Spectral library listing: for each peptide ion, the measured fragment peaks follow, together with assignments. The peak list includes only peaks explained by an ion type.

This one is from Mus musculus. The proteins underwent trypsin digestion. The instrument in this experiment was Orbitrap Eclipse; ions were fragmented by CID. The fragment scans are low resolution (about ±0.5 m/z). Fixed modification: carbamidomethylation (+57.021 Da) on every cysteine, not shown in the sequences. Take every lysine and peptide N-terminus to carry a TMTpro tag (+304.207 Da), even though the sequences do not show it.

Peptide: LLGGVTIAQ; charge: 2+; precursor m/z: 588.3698
201.08 / 3 y2-17
218.13 / 30 y2
331.20 / 3 y3
414.28 / 10 y4-18
418.28 / 3 b1
432.36 / 10 y4
579.45 / 6 precursor-18(2+)
645.55 / 3 b4
744.57 / 19 b5
758.42 / 2 y8
827.47 / 5 b6-18
845.62 / 16 b6
958.62 / 100 b7
959.70 / 5 b7 iso1
1029.65 / 71 b8
1030.67 / 3 b8 iso1
How sure: 99%